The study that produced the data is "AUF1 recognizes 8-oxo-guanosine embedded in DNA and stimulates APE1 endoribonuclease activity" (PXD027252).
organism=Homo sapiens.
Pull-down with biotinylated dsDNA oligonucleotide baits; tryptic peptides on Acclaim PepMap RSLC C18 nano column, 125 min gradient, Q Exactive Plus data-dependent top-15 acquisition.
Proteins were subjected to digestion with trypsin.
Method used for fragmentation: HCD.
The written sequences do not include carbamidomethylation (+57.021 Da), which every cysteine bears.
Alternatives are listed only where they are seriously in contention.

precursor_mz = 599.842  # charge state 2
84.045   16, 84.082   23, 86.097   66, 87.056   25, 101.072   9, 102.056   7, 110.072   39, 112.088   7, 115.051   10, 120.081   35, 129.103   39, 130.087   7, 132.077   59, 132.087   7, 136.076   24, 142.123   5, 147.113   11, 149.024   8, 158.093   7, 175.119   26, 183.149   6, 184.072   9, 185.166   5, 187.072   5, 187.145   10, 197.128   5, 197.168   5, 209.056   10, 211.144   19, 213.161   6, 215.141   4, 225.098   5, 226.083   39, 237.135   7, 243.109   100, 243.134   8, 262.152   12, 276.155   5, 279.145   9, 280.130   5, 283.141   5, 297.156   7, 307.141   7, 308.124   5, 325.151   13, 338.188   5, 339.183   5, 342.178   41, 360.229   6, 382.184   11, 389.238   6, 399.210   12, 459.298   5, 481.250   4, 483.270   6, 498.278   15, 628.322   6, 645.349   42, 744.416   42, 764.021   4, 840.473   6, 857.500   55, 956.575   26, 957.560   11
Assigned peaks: [(243.109, "b2"), (86.097, "immonium L/I"), (857.500, "y7"), (744.416, "y6"), (645.349, "y5"), (342.178, "b3"), (110.072, "immonium H"), (226.083, "b2-NH3"), (120.081, "immonium F"), (175.119, "y1"), (956.575, "y8"), (87.056, "a1"), (84.045, "immonium Q-NH3"), (498.278, "y4"), (325.151, "b3-NH3"), (399.210, "y3"), (262.152, "y2"), (382.184, "y3-NH3"), (101.072, "immonium Q"), (158.093, "y1-NH3"), (112.088, "immonium R-NH3"), (237.135, "internal VH"), (840.473, "y7-NH3"), (213.161, "internal VL"), (628.322, "y5-NH3"), (483.270, "internal VFVH"), (360.229, "internal LVF"), (185.166, "internal VL-CO"), (459.298, "internal VLVF"), (225.098, "b2-H2O"), (481.250, "y4-NH3")]
Leading candidate: NQVLVFVHSR
Match confidence: 99%
Monoisotopic mass: 1197.6618 Da